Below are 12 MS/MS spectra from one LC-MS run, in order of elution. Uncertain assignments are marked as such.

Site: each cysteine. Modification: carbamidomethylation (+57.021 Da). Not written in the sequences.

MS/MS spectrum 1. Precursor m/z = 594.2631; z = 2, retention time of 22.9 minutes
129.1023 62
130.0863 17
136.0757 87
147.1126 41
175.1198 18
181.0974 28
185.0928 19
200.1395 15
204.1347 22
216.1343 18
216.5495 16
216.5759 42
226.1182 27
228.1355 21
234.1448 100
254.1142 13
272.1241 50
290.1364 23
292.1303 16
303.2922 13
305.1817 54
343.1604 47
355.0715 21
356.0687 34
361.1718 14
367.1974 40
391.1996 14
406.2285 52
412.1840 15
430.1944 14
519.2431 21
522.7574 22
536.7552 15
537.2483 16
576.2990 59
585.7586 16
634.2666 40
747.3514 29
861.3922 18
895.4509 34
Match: DPNNIDENEK - secure
Annotated peaks: 129.1023 = y1-H2O | 130.0863 = y1-NH3 | 147.1126 = y1 | 185.0928 = a2 | 519.2431 = y4 | 634.2666 = y5 | 747.3514 = y6 | 861.3922 = y7

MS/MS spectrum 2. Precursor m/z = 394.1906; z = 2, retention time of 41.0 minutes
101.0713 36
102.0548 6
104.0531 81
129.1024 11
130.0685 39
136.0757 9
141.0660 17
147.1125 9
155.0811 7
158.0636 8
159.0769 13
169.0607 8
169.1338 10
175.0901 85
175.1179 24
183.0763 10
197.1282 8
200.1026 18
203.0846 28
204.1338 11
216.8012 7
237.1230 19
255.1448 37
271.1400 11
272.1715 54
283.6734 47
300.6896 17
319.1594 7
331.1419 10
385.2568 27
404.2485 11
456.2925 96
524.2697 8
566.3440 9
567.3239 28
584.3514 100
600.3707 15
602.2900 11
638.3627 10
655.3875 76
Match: ANPWDGK - probable
Annotated peaks: 129.1024 = y1-H2O | 147.1125 = y1 | 169.0607 = b2-NH3 | 204.1338 = y2 | 255.1448 = a3 | 319.1594 = y3 | 602.2900 = y5
Further peaks fit a co-eluting peptide: MAQALPR [z=2] - 175.1179 = y1 | 203.0846 = b2 | 272.1715 = y2 | 331.1419 = b3 | 385.2568 = y3 | 456.2925 = y4 | 584.3514 = y5 | 655.3875 = y6

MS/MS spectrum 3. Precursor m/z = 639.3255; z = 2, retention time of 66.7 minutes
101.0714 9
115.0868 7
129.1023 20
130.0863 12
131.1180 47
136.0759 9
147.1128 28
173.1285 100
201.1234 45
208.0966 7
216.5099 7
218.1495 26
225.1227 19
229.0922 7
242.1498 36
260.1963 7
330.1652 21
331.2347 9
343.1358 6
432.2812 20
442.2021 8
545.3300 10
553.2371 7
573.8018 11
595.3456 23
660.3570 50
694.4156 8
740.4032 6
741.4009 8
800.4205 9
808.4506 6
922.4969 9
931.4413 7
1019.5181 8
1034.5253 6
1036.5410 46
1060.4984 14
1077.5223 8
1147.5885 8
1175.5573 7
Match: TDLNNLEM[Oxidation]AIK - probable
Annotated peaks: 129.1023 = y1-H2O | 130.0863 = y1-NH3 | 147.1128 = y1 | 260.1963 = y2 | 330.1652 = b3 | 331.2347 = y3 | 931.4413 = y8-NH3
Further peaks fit a co-eluting peptide: LQNNNVYTIAK [z=2] - 218.1495 = y2 | 242.1498 = b2 | 432.2812 = y4 | 595.3456 = y5 | 694.4156 = y6 | 808.4506 = y7 | 922.4969 = y8 | 1036.5410 = y9

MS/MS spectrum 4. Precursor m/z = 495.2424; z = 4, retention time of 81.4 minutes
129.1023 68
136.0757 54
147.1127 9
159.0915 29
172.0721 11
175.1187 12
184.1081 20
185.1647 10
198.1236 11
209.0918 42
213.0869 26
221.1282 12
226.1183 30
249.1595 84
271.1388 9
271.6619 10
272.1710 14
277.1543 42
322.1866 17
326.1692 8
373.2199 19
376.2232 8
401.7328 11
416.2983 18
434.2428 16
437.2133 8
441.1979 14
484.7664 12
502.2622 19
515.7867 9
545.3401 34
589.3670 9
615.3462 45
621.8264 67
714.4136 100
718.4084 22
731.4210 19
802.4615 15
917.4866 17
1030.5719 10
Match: DHPLMDDSVTPIDNRPR - probable
Annotated peaks: 175.1187 = y1 | 271.6619 = y4²⁺ | 272.1710 = y2 | 434.2428 = y7²⁺ | 484.7664 = y8²⁺
Further peaks fit a co-eluting peptide: YIVIEPTR [z=2] - 277.1543 = b2 | 373.2199 = y3 | 376.2232 = b3 | 502.2622 = y4 | 615.3462 = y5 | 714.4136 = y6

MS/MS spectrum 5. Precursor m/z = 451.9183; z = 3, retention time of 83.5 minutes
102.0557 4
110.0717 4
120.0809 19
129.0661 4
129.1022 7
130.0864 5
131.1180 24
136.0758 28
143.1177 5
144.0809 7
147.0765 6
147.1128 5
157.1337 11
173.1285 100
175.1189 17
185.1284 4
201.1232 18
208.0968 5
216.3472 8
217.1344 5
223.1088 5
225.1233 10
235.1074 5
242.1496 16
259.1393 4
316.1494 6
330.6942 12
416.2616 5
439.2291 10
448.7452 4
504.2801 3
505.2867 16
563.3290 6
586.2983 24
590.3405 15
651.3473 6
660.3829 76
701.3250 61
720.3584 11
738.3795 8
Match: SSGIIANRPWPR - probable
Annotated peaks: 147.0765 = a2 | 175.1189 = y1 | 448.7452 = b9²⁺ | 505.2867 = y8²⁺ | 590.3405 = y10²⁺

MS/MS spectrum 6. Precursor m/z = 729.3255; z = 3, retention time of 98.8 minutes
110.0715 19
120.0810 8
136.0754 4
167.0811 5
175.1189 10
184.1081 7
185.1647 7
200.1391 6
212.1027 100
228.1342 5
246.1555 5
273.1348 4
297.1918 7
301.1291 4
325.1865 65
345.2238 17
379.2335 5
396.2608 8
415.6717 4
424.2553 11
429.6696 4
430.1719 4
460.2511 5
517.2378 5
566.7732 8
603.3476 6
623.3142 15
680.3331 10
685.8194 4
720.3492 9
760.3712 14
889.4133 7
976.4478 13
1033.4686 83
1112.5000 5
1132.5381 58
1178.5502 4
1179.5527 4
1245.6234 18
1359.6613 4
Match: FPAEDEFPDLSAHNNHM[Oxidation]AK - uncertain
Annotated peaks: 110.0715 = imm. H | 120.0810 = imm. F | 200.1391 = y2-H2O

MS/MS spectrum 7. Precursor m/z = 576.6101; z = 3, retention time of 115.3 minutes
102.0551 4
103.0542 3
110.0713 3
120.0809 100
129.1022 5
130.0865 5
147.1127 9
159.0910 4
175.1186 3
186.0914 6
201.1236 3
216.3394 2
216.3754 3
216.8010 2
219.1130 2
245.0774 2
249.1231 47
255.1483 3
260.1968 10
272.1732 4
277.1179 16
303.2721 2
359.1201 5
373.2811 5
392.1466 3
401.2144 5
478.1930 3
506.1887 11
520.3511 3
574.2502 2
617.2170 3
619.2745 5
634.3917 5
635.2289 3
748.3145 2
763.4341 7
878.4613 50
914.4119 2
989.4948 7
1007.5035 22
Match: WLSENIAHFGGDPER - uncertain
Annotated peaks: 102.0551 = imm. E | 110.0713 = imm. H | 120.0809 = imm. F | 159.0910 = imm. W | 175.1186 = y1 | 272.1732 = a2 | 401.2144 = y3 | 914.4119 = y8

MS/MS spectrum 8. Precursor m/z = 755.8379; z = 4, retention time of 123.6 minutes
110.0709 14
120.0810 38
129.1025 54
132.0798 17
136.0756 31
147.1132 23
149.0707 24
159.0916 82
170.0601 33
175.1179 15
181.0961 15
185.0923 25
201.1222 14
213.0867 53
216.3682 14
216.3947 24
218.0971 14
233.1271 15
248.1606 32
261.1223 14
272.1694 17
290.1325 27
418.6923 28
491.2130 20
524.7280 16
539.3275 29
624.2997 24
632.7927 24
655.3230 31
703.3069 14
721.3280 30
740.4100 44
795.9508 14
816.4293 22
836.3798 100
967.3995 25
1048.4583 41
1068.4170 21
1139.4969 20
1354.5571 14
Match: WMNVGHEEEELKPYTEPDPDFNDTK - probable
Annotated peaks: 110.0709 = imm. H | 120.0810 = imm. F | 129.1025 = y1-H2O | 136.0756 = imm. Y | 147.1132 = y1 | 159.0916 = imm. W | 185.0923 = PD-CO internal | 213.0867 = PD internal | 233.1271 = PY-CO internal | 248.1606 = y2 | 261.1223 = PY internal | 290.1325 = a2 | 418.6923 = y7²⁺ | 491.2130 = PYTE internal | 524.7280 = y9²⁺ | 624.2997 = y5 | 836.3798 = y7 | 1048.4583 = y9 | 1139.4969 = y19-H2O²⁺

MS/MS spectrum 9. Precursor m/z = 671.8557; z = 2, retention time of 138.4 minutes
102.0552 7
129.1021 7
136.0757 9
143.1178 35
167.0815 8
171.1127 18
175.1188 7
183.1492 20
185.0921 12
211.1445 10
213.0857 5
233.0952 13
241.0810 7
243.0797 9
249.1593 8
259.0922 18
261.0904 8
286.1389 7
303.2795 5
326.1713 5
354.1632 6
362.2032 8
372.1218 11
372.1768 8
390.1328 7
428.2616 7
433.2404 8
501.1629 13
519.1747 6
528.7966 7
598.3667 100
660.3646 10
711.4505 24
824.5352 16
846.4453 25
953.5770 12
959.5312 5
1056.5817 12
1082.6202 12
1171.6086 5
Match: EMEELIPLVNR - secure
Annotated peaks: 102.0552 = a1 | 175.1188 = y1 | 183.1492 = IP-CO internal | 211.1445 = IP internal | 233.0952 = a2 | 241.0810 = EE-H2O internal | 243.0797 = b2-H2O | 259.0922 = EE internal | 261.0904 = b2 | 354.1632 = EEL-H2O internal | 372.1218 = b3-H2O | 372.1768 = EEL internal | 390.1328 = b3 | 501.1629 = b4-H2O | 519.1747 = b4 | 598.3667 = y5 | 711.4505 = y6 | 824.5352 = y7 | 953.5770 = y8 | 1082.6202 = y9

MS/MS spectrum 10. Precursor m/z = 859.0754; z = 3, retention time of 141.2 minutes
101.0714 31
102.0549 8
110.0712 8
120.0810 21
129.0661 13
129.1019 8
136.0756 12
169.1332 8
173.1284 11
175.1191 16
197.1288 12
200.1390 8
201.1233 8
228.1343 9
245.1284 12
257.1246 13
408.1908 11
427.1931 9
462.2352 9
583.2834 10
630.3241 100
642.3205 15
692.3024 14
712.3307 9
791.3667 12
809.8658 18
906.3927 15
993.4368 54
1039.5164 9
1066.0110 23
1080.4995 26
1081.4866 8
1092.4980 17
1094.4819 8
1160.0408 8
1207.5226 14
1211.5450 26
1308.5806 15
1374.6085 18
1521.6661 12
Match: GAQSTPIQHSFLTDVSDVQEMER - secure
Annotated peaks: 101.0714 = a2 | 102.0549 = imm. E | 110.0712 = imm. H | 120.0810 = imm. F | 129.0661 = b2 | 175.1191 = y1 | 200.1390 = VQ-CO internal | 228.1343 = VQ internal | 257.1246 = b3 | 427.1931 = b5-H2O | 692.3024 = y5 | 791.3667 = y6 | 906.3927 = y7 | 993.4368 = y8 | 1066.0110 = y18²⁺ | 1092.4980 = y9 | 1160.0408 = y20²⁺ | 1207.5226 = y10 | 1308.5806 = y11

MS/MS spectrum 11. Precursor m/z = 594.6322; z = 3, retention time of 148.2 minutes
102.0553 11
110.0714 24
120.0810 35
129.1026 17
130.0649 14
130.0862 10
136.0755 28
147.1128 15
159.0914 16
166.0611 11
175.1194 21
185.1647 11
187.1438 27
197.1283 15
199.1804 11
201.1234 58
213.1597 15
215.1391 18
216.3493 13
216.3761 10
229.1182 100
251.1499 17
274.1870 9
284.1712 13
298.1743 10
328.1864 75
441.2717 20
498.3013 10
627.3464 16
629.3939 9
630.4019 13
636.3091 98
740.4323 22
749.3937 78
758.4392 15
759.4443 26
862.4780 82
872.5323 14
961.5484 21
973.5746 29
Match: QENQWNELLETLHK - probable
Annotated peaks: 102.0553 = imm. E | 110.0714 = imm. H | 129.1026 = y1-H2O | 130.0862 = y1-NH3 | 147.1128 = y1 | 159.0914 = imm. W | 284.1712 = y2 | 498.3013 = y4 | 627.3464 = y5 | 740.4323 = y6
Further peaks fit a co-eluting peptide: DLVLLGEQFR [z=2] - 175.1194 = y1 | 229.1182 = b2 | 328.1864 = b3 | 441.2717 = b4 | 636.3091 = y5 | 749.3937 = y6 | 862.4780 = y7 | 961.5484 = y8

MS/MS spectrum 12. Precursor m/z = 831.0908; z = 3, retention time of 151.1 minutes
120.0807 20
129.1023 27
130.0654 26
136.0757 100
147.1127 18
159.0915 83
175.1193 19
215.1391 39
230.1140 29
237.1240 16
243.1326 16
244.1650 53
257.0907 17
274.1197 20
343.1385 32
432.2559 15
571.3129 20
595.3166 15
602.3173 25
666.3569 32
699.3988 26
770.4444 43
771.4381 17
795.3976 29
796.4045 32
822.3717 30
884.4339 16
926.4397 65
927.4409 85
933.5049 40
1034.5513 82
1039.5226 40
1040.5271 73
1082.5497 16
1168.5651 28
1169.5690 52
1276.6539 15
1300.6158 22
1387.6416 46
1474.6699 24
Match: EITQVQSLDTNDITYADLNLPK - probable
Annotated peaks: 129.1023 = y1-H2O | 136.0757 = imm. Y | 147.1127 = y1 | 215.1391 = a2 | 243.1326 = b2 | 244.1650 = y2 | 571.3129 = b5 | 699.3988 = y6 | 770.4444 = y7 | 933.5049 = y8 | 1034.5513 = y9

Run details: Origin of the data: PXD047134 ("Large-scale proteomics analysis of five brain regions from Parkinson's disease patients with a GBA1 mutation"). This one is from Homo sapiens. Peptides were generated by digestion with trypsin. Note that the data were acquired on Q Exactive HF with HCD fragmentation.